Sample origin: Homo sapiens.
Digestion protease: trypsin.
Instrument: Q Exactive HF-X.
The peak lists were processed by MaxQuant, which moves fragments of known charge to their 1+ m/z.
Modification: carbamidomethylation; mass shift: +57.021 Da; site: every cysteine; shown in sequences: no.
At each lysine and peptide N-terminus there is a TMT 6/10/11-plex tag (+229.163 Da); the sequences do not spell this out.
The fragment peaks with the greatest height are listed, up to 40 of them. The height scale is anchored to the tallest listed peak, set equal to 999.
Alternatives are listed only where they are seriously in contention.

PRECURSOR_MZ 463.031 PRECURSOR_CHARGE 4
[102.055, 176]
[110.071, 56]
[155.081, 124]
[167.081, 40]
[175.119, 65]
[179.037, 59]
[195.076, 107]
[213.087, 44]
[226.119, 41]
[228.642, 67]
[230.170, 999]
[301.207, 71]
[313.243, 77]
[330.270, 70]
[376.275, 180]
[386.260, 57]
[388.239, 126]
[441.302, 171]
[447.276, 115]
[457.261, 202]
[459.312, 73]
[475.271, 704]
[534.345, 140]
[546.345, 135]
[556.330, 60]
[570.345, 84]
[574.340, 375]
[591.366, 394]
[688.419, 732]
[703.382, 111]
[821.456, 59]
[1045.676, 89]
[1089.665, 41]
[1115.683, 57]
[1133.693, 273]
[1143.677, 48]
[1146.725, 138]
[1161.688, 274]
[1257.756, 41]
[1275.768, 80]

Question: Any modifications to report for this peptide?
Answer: No modification to report.

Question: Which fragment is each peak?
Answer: 376.275 = y1 +K | 534.345 = y3 +AS | 591.366 = y4 +G | 688.419 = y5 +P | 1045.676 = y6 +K | 1146.725 = y7 +T | 1275.768 = y8 +E | 301.207 = b1 +A | 388.239 = b2 +S | 475.271 = b3 +S | 574.340 = b4 +V | 703.382 = b5 +E | 1161.688 = b7 +TK | 1257.756 = y8-H2O | 457.261 = b3-H2O | 556.330 = b4-H2O | 1143.677 = b7-H2O | 447.276 = a3 | 546.345 = a4 | 1133.693 = a7 | 155.081 = int(PG) | 226.119 = int(PGA) | 441.302 = int(TK-H2O) | 459.312 = int(TK) | 102.055 = immonium E | 230.170 = whole tag

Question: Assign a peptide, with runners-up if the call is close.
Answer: ASSVETKPGASK (high, 99%)

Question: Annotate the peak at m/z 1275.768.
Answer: The m/z 1275.768 peak is y8, meaning the last 8 residues (ETKPGASK), charge 1+.

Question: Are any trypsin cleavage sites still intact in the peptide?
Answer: None.

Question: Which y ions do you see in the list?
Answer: y1, y3, y4, y5, y6, y7 and y8.